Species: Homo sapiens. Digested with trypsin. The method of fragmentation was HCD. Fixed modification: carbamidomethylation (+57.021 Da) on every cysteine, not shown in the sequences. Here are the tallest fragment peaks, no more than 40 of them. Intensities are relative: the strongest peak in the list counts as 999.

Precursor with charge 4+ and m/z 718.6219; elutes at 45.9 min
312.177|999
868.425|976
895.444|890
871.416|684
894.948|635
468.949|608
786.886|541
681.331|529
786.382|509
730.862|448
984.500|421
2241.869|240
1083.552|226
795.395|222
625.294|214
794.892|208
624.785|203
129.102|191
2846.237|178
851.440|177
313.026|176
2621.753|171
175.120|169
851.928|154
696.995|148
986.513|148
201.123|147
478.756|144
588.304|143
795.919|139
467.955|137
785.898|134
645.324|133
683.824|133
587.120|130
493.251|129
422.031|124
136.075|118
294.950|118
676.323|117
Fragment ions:
175.120 y1
312.177 y2
868.425 y8
624.785 y11^2
681.331 y12^2
730.862 y13^2
794.892 y14^2
851.440 y15^2
894.948 y16^2
588.304 b6
645.324 b7
871.416 b9
984.500 b10
1083.552 b11
785.898 y14-H2O^2
786.382 y14-NH3^2
201.123 SL internal
786.886 y14-NH3^2 isotope
795.395 y14^2 isotope
895.444 y16^2 isotope
Matches: {"KTSAAEGPELVSLQVLDQHPVGTSDHR": 0.99}
Molecular formula: C122H199N37O43
Share of listed intensity explained: 70%
Bond coverage: 13 of 26
Source protein: MHC class I polypeptide-related sequence A (MICA, Q29983)
Protein positions: 334-360
Stretches of unproven order: K1-E6, P8-E9, D17-H19, P20-D25